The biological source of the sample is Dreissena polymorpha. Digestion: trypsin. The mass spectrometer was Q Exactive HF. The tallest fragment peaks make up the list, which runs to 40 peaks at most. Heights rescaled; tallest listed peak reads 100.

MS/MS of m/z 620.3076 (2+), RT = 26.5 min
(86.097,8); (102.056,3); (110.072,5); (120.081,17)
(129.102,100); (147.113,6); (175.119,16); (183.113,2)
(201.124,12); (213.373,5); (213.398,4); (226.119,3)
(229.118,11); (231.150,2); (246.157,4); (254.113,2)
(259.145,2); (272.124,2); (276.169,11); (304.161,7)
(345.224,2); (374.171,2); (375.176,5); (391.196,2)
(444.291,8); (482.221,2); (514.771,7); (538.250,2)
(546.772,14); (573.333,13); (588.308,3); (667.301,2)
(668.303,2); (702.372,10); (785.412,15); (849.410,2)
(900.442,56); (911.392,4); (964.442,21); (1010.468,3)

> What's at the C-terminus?
Residue: arginine (R).

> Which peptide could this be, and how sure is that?
FKDM[Oxidation]EEVVAR (secure, 99%)

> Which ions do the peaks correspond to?
immonium E = 102.06; immonium F = 120.08; y1 = 175.12; y2 = 246.16; b2-NH3 = 259.15; b2 = 276.17; y3 = 345.22; b3-NH3 = 374.17; b3 = 391.20; y4 = 444.29; y9-CH4SO++ = 514.77; y9++ = 546.77; y5 = 573.33; p-CH4SO++ = 588.31; y6 = 702.37; y7-CH4SO = 785.41; y7 = 849.41; y8-CH4SO = 900.44; y8 = 964.44

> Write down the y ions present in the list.
y1, y2, y3, y4, y5, y6, y7, y8 and y9.

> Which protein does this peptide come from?
Omega-crystallin (DPMN_143512, A0A9D4GGH5), residues 406 to 415.

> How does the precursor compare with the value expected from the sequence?
Theoretical m/z 620.3055; mass error +3.3 ppm.

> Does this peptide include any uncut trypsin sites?
Cleavage did not occur after K2; the total is 1.